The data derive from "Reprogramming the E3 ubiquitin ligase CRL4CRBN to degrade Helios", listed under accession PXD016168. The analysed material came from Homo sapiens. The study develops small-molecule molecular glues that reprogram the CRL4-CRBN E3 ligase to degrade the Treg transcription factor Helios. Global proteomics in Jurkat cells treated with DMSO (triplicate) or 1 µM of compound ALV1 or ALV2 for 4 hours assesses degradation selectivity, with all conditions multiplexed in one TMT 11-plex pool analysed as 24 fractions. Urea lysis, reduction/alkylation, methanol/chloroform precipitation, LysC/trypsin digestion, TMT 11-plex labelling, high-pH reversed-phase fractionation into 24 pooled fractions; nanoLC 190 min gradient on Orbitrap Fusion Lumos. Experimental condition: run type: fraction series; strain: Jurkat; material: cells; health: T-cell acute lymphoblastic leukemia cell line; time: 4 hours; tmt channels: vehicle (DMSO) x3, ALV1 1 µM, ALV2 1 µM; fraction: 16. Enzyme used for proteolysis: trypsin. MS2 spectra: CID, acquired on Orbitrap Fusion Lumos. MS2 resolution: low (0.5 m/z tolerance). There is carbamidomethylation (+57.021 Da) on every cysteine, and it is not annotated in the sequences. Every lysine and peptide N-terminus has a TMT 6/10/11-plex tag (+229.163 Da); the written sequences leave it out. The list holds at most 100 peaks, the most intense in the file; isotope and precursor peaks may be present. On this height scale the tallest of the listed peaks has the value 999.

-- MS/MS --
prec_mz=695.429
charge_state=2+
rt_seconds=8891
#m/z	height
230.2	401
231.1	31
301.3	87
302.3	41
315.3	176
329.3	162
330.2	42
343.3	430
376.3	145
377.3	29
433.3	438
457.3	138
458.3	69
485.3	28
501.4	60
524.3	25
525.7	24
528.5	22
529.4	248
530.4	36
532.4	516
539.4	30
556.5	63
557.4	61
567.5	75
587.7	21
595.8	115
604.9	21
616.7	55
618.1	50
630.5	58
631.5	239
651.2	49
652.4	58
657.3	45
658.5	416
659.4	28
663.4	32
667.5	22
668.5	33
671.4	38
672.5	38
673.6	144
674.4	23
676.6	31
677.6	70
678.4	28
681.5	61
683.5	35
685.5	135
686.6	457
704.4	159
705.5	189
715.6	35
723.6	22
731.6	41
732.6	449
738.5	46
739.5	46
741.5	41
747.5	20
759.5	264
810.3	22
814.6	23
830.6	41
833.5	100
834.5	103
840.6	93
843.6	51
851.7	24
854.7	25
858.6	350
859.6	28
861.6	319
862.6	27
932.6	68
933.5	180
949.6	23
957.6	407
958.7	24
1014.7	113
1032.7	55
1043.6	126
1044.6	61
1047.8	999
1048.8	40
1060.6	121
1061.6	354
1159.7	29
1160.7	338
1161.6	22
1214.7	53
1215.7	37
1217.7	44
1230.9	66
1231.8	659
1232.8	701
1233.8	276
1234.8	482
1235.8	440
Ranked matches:
#1 LWQ[Deamidated]TVVGK - 99%
PTMs: deamidation on Q3 | Chemical formula: C60[13C]8H110N12[15N]2O16 | Share of listed intensity explained: 47% | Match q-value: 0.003 | From protein: Serine-threonine kinase receptor-associated protein (STRAP, Q9Y3F4) | Protein positions: 291-298 | Organism: Homo sapiens | Neutral mass: 1388.843 Da | Order taken from the database: none
Peak identities: y(1) 376.3; y(2) 433.3; y(3) 532.4; y(4) 631.5; y(5) 732.6; y(6) 861.6; y(7) 1047.8; b(1) 343.3; b(2) 529.4; b(3) 658.5; b(4) 759.5; b(5) 858.6; b(6) 957.6; b(7) 1014.7; y(5)-NH3 715.6; y(6)-H2O 843.6; b(4)-H2O 741.5; b(5)-H2O 840.6; a(1) 315.3; a(2) 501.4; a(3) 630.5; a(5) 830.6; parent-H2O^2+ 686.6; y(1) isotope 377.3; b(2) isotope 530.4; b(3) isotope 659.4; b(5) isotope 859.6; y(6) isotope 862.6; b(6) isotope 958.7; y(7) isotope 1048.8